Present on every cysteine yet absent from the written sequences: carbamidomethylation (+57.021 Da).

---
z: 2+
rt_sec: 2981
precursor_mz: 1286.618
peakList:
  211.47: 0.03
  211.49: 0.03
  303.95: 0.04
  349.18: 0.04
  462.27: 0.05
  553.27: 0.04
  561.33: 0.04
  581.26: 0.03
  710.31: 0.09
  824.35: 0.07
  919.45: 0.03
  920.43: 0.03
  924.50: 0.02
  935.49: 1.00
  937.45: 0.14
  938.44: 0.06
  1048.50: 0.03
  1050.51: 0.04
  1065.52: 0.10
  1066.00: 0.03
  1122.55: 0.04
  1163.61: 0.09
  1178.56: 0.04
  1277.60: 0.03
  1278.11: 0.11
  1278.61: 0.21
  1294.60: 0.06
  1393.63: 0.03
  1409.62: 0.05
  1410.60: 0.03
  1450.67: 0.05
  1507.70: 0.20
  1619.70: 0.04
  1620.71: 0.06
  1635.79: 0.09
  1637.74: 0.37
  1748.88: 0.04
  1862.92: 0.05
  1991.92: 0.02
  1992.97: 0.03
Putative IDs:
- TDLNHENLKGGDDLDPNYVLSSR (99%)
Formula: C108H170N32O41
Matched intensity: 89%
Bonds covered: 15 of 22
Protein: Creatine kinase M-type (Ckm, P07310)
Protein's organism: Mus musculus
Order not shown by the fragments: T1-D2, L3-H5, P16-Y18, S21-R23
Peak labels:
* 349.18 = y3
* 462.27 = y4
* 561.33 = y5
* 581.26 = b5
* 710.31 = b6
* 824.35 = b7
* 920.43 = b8-NH3
* 935.49 = y8
* 937.45 = b8
* 1048.50 = b9-NH3
* 1050.51 = y9
* 1065.52 = b9
* 1122.55 = b10
* 1163.61 = y10
* 1178.56 = y21++
* 1277.60 = precursor-H2O++
* 1278.11 = precursor-NH3++
* 1278.61 = y11
* 1294.60 = b12
* 1393.63 = y12
* 1409.62 = b13
* 1450.67 = y13
* 1507.70 = y14
* 1620.71 = b15-NH3
* 1635.79 = y15
* 1637.74 = b15
* 1748.88 = y16
* 1862.92 = y17

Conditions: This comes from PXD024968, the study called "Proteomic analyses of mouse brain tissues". The sample was prepared from Mus musculus. Protein cleavage by trypsin. The measurements used Q Exactive HF as the mass spectrometer and HCD for fragmentation.